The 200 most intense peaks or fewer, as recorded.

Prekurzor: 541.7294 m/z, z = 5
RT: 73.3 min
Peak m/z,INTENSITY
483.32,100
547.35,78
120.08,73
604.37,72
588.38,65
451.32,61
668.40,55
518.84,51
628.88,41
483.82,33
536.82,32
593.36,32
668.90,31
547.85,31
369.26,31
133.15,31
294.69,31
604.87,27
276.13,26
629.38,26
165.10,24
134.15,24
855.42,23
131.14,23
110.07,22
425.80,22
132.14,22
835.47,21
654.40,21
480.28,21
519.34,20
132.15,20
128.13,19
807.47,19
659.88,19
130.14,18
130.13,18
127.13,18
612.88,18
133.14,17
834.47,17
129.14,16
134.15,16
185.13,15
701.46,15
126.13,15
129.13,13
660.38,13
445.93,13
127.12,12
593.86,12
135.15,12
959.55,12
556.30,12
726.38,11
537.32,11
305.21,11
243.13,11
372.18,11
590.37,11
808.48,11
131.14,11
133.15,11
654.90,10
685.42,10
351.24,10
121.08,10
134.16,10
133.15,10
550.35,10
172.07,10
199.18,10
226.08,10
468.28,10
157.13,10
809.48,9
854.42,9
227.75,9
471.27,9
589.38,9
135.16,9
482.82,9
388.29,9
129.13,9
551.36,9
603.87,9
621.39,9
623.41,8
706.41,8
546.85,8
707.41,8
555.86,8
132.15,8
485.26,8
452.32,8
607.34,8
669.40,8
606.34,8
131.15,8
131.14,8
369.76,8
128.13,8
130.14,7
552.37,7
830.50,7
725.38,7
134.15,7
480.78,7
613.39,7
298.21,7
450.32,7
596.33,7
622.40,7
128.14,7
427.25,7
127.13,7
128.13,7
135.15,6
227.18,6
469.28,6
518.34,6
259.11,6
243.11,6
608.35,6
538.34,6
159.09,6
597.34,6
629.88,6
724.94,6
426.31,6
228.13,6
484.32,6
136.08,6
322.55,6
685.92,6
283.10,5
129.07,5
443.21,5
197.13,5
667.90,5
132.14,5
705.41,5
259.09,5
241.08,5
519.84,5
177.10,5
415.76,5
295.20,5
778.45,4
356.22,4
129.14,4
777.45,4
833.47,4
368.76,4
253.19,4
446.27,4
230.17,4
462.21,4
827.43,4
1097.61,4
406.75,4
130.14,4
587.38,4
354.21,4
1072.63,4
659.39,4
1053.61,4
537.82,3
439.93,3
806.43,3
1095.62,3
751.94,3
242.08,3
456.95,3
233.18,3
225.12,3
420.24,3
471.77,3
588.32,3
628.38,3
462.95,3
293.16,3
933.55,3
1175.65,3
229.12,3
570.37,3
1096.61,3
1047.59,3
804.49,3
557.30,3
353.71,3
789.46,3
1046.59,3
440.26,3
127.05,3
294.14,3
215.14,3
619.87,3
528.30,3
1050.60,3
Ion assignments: 451.32 (y1), 588.38 (y2), 294.69 (y2 2+), 701.46 (y3), 351.24 (y3 2+), 830.50 (y4), 415.76 (y4 2+), 959.55 (y5), 480.28 (y5 2+), 1072.63 (y6), 536.82 (y6 2+), 593.36 (y7 2+), 628.88 (y8 2+), 685.42 (y9 2+), 369.26 (b1 2+), 425.80 (b2 2+), 483.32 (b3 2+), 518.84 (b4 2+), 547.35 (b5 2+), 604.37 (b6 2+), 668.40 (b7 2+), 724.94 (b8 2+), 570.37 (y2-H2O), 406.75 (y4-H2O 2+), 471.27 (y5-H2O 2+), 528.30 (y6-NH3 2+), 619.87 (y8-H2O 2+), 538.34 (b5-H2O 2+), 659.39 (b7-H2O 2+), 659.88 (b7-NH3 2+), 751.94 (b9-NH3 2+), 129.07 (int AG), 157.13 (int LA-CO), 172.07 (int GN), 185.13 (int LA), 199.18 (int LI-CO), 215.14 (int IE-CO), 225.12 (int IE-H2O), 227.18 (int LI), 229.12 (int LD), 241.08 (int EE-H2O), 243.11 (int NQ), 243.13 (int IE), 259.09 (int EE), 298.21 (int LAL), 356.22 (int LIE), 372.18 (int IEE), 427.25 (int ALIE), 485.26 (int LIEE), 110.07 (H immonium), 305.21 (cleaved tag), 126.13 (reporter ion), 127.12 (reporter ion), 127.13 (reporter ion), 127.13 (reporter ion), 128.13 (reporter ion), 128.13 (reporter ion), 128.13 (reporter ion), 128.14 (reporter ion), 129.13 (reporter ion), 129.13 (reporter ion), 129.14 (reporter ion), 129.14 (reporter ion), 130.13 (reporter ion), 130.14 (reporter ion), 130.14 (reporter ion), 130.14 (reporter ion), 131.14 (reporter ion), 131.14 (reporter ion), 131.14 (reporter ion), 131.15 (reporter ion), 132.14 (reporter ion), 132.14 (reporter ion), 132.15 (reporter ion), 132.15 (reporter ion), 133.14 (reporter ion), 133.15 (reporter ion), 133.15 (reporter ion), 133.15 (reporter ion), 134.15 (reporter ion), 134.15 (reporter ion), 134.15 (reporter ion), 134.16 (reporter ion), 135.15 (reporter ion), 135.15 (reporter ion), 135.16 (reporter ion), 295.20 (y2 2+ isotope), 369.76 (b1 2+ isotope), 426.31 (b2 2+ isotope), 452.32 (y1 isotope), 471.77 (y5-H2O 2+ isotope), 480.78 (y5 2+ isotope), 483.82 (b3 2+ isotope), 484.32 (b3 2+ 2nd isotope), 519.34 (b4 2+ isotope), 519.84 (b4 2+ 2nd isotope), 537.32 (y6 2+ isotope), 537.82 (y6 2+ 2nd isotope), 547.85 (b5 2+ isotope), 589.38 (y2 isotope), 593.86 (y7 2+ isotope), 604.87 (b6 2+ isotope), 629.38 (y8 2+ isotope), 629.88 (y8 2+ 2nd isotope), 660.38 (b7-NH3 2+ isotope), 668.90 (b7 2+ isotope), 669.40 (b7 2+ 2nd isotope), 685.92 (y9 2+ isotope)
Hits:
1. (+304.21)-K(+304.21)LDAGNQLALIEELHK(+304.21) (0.99)
PTMs: a TMTpro tag on the N-terminus, a TMTpro tag on K1 and a TMTpro tag on K16
Elemental formula: C103[13C]21H209N25[15N]6O34
Calculated monoisotopic mass: 2703.6105 Da
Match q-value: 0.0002
Protein match: Stalled ribosome sensor GCN1 (GCN1, Q92616)
Species: Homo sapiens
Observed mass: 2703.611 Da
Stretches of unproven order: none

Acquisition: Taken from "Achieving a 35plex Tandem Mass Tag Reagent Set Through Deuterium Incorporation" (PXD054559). The sample was taken from Homo sapiens. Sample conditions: material: cells. Proteolysis was carried out with trypsin. Fragmentation method: HCD.